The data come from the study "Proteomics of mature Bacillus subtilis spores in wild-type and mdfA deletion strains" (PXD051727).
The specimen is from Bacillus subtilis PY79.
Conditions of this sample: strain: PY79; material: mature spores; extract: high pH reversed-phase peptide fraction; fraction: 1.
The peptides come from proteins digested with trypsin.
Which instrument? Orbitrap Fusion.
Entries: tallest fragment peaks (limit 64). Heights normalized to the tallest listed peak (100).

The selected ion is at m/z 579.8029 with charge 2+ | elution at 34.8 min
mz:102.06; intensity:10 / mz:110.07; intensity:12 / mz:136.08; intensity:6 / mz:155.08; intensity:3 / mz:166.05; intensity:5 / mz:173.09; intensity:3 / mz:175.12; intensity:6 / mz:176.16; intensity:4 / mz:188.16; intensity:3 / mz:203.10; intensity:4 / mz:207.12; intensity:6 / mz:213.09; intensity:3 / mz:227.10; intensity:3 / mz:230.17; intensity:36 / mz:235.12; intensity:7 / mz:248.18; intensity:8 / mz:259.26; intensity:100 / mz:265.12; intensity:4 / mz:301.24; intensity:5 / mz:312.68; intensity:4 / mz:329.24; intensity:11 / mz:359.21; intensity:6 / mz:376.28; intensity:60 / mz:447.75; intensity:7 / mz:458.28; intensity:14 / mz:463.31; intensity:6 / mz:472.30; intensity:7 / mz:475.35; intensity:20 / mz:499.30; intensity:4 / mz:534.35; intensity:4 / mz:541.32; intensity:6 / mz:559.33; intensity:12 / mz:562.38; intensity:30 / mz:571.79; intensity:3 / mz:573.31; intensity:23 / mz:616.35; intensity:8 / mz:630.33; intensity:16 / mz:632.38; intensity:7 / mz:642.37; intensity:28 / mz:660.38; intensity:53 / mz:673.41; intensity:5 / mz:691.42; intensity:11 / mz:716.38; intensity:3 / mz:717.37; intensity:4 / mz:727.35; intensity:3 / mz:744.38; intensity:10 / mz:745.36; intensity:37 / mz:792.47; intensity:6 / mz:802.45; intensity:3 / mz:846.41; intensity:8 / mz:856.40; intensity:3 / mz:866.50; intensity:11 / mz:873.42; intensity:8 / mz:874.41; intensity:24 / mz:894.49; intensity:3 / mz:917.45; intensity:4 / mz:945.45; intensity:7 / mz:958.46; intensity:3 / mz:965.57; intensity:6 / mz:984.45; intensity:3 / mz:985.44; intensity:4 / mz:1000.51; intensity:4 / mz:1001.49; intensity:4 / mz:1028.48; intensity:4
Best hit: [+229.1629]-ELSTPHVM[+15.9949]
ID confidence: 0.99
PTMs: a TMT 6/10/11-plex tag on the N-terminus and oxidation on M8
Formula: C47[13C]4H84N11[15N]O16S
Calculated mass: 1157.5954 Da
Explained intensity: 28%
Cleavages seen: 6 of 7
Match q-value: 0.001
Protein match: Calcium-transporting ATPase (yloB, O34431)
Location: 110-117
Measured neutral mass: 1157.591 Da
Peptide ends: one end was not made by the enzyme
Residues the ladder does not order: P5-H6
Peak assignments: 102.06 (imm E), 110.07 (imm H), 166.05 (y1+), 230.17 (whole tag), 265.12 (y2+), 359.21 (b1+), 447.75 (b6++), 472.30 (b2+), 541.32 (b3-H2O+), 559.33 (b3+), 632.38 (a4+), 642.37 (b4-H2O+), 660.38 (b4+), 866.50 (a6+), 894.49 (b6+)